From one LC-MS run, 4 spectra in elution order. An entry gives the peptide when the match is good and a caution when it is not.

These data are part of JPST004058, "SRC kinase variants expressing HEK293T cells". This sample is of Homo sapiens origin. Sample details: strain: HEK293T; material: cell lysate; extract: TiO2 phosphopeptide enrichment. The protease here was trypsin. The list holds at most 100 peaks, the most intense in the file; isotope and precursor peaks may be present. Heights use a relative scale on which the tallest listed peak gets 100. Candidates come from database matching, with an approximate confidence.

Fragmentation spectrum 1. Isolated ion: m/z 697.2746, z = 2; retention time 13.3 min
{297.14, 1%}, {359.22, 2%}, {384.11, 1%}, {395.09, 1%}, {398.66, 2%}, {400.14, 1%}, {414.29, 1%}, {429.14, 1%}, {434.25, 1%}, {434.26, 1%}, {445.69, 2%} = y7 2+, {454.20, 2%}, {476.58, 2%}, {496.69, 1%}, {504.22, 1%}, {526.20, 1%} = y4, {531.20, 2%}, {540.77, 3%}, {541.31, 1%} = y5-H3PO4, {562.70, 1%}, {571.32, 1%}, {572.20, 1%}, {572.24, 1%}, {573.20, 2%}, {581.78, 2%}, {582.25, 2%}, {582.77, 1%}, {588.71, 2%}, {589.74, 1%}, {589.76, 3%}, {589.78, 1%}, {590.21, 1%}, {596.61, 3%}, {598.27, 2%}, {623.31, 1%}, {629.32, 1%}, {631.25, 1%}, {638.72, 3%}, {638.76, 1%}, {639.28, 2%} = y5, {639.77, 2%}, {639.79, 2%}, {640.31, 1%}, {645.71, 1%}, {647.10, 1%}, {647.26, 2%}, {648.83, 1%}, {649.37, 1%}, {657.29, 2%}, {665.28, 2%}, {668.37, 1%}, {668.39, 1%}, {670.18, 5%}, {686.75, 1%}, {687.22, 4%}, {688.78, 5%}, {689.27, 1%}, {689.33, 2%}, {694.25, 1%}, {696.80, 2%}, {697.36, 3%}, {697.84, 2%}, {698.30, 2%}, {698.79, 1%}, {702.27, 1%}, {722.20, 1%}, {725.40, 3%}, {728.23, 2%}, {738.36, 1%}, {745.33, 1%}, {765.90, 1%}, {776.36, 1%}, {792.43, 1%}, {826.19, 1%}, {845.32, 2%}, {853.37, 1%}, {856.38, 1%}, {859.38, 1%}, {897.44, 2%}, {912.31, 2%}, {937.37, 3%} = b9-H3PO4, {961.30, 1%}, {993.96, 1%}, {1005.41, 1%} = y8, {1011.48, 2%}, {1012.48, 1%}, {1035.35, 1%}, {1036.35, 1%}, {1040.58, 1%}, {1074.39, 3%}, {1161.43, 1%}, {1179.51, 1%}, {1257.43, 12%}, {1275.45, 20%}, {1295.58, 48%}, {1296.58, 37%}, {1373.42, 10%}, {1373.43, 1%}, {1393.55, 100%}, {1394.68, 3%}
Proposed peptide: DSADDNHLS[+79.9663]PSR
Confidence: 75%
Other contenders: DSADDNHLSPS[+79.9663]R - 15%
Positional isomers that this scan does not fully resolve.
Protein's organism: Homo sapiens; Observed mass: 1392.535 Da

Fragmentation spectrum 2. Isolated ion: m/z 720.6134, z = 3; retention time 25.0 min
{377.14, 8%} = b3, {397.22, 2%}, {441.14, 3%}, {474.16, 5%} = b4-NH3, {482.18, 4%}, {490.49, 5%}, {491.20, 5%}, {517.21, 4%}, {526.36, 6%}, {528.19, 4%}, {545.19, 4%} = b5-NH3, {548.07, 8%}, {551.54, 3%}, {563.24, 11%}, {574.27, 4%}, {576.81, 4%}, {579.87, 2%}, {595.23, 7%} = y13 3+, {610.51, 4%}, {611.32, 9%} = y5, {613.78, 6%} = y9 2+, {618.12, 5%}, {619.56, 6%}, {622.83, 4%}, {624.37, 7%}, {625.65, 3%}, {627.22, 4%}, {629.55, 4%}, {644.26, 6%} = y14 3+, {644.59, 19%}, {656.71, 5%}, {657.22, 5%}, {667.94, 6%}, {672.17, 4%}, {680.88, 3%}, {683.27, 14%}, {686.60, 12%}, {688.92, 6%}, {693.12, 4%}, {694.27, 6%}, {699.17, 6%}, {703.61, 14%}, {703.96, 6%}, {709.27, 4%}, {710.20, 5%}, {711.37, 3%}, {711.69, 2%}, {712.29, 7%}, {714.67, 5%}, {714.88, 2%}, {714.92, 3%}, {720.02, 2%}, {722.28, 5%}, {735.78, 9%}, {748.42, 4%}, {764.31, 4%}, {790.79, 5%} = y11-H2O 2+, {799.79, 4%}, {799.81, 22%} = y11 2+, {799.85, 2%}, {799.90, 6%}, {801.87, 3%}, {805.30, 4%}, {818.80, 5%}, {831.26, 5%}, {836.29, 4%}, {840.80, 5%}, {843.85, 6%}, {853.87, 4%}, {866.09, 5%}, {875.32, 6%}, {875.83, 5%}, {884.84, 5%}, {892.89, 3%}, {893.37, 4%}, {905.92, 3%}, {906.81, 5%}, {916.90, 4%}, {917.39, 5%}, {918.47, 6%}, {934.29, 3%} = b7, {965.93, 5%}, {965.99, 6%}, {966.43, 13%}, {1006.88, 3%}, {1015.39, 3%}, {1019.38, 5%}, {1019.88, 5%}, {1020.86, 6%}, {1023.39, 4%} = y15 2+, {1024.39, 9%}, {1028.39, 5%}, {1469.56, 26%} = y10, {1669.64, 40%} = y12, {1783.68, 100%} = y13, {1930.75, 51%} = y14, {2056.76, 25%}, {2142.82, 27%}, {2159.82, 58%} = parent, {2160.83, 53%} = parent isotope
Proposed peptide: NDFNAEY[+79.9663]SEY[+79.9663]RDLHAR
Confidence: 95%
Modified residues: phosphorylation on Y7 and phosphorylation on Y10; Calculated monoisotopic mass: 2158.8147 Da; Cleavages seen: 8 of 15; Protein's organism: Homo sapiens; Observed mass: 2158.818 Da

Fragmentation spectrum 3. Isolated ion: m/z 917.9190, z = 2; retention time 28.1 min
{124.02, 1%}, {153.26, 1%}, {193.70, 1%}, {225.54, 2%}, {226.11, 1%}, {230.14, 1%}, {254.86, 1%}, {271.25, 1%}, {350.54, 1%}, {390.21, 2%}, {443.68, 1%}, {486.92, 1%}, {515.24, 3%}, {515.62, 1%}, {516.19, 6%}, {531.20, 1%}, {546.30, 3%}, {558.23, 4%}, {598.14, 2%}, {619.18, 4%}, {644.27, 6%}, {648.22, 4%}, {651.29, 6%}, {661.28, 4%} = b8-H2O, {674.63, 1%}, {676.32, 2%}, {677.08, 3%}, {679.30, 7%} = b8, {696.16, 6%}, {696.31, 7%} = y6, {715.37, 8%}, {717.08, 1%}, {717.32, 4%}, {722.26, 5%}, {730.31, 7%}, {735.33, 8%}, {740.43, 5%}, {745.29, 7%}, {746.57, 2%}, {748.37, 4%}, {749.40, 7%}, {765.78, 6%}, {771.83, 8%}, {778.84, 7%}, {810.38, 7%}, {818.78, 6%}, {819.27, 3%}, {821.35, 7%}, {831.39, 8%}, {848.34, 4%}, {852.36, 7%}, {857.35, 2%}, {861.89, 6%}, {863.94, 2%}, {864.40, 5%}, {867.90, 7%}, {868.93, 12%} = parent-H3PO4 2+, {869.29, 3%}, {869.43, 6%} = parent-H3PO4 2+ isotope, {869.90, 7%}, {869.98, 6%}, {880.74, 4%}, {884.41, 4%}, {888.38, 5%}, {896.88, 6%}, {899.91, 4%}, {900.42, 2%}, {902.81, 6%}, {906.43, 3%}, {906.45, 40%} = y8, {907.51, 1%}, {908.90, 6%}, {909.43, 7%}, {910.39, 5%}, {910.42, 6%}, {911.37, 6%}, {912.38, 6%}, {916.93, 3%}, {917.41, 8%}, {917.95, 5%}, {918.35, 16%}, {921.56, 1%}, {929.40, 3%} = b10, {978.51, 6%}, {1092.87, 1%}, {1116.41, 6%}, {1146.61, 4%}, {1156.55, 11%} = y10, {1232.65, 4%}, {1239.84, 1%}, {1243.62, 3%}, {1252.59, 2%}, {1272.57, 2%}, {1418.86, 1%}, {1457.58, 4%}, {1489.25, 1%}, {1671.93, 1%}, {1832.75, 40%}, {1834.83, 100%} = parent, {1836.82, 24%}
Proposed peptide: SSSVGSSSSYPIS[+79.9663]PAVSR
Confidence: 35%
Other contenders: SSSVGSSSSYPISPAVS[+79.9663]R - 25%
Positional isomers that this scan does not fully resolve.
Observed mass: 1833.823 Da

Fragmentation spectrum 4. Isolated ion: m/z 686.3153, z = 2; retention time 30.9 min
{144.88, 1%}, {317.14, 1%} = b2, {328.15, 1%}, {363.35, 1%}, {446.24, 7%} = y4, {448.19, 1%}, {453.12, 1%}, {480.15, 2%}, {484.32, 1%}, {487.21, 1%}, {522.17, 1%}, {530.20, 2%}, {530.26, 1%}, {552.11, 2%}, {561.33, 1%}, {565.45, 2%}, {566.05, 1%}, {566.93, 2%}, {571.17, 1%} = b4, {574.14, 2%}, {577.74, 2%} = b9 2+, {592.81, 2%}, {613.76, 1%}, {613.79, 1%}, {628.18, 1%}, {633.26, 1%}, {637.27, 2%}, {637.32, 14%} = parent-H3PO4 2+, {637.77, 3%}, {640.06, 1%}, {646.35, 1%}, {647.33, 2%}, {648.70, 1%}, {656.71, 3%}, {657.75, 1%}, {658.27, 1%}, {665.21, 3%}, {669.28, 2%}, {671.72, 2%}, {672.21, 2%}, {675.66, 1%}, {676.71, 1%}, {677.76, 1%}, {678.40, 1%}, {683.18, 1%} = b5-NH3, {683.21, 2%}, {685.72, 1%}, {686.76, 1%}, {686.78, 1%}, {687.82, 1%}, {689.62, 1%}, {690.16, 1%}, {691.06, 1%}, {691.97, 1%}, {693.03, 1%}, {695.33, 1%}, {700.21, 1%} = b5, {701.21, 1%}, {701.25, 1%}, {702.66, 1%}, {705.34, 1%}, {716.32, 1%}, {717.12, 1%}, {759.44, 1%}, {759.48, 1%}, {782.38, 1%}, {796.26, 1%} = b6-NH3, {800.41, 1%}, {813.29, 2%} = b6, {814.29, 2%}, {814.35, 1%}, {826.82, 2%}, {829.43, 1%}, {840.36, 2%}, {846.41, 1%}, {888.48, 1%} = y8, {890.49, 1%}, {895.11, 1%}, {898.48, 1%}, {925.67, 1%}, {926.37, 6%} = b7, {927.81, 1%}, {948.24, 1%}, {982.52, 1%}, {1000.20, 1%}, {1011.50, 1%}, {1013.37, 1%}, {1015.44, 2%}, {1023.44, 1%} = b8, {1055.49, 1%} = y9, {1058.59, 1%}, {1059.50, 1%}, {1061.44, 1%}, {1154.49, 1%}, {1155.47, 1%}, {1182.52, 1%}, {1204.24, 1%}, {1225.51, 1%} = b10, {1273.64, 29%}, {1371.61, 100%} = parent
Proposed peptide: RC[+57.0215]S[+79.9663]SELLPMAK
Confidence: 90%
Other contenders: RC[+57.0215]SS[+79.9663]ELLPMAK - 10%
Positional isomers that this scan does not fully resolve.
Modified residues: carbamidomethylation on C2 and phosphorylation on S3; Calculated monoisotopic mass: 1370.6088 Da; Cleavages seen: 9 of 10; Protein's organism: Homo sapiens; Observed mass: 1370.616 Da